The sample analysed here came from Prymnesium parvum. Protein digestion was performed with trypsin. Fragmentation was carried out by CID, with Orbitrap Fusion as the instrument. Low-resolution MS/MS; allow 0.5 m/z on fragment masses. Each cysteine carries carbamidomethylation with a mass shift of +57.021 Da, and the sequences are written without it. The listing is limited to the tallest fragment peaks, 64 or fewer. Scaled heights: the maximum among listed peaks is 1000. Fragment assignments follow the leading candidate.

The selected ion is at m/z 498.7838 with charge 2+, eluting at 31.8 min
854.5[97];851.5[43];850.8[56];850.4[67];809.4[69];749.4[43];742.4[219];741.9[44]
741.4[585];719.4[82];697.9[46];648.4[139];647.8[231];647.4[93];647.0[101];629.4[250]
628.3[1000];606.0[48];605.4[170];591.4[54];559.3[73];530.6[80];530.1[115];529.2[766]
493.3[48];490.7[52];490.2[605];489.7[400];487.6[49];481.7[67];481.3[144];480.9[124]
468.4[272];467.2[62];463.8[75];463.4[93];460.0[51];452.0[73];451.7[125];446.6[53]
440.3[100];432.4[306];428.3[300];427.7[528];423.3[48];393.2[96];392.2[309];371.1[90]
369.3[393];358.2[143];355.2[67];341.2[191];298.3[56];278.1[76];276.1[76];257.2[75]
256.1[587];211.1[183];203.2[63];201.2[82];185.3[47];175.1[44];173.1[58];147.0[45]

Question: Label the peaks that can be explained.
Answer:
147.0	y(1)
256.1	b(3)
278.1	y(2)
341.2	a(4)
369.3	b(4)
392.2	y(3)
393.2	y(3) isotope
427.7	y(7)++
463.4	y(8)++
468.4	b(5)
490.2	precursor-H2O++
529.2	y(4)
530.1	y(4) isotope
605.4	b(6)
628.3	y(5)
629.4	y(5) isotope
719.4	b(7)
741.4	y(6)
850.4	b(8)
854.5	y(7)

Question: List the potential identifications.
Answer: AALLVHNMK, 0.99

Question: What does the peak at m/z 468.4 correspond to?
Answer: That's b(5) at m/z 468.4, in other words the first 5 residues (AALLV), charge 1+.

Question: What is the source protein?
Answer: Clathrin light chain (AB1Y20_010869, A0AB34ISI7), residues 121 to 129.

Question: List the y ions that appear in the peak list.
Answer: y1, y2, y3, y4, y5, y6, y7 and y8.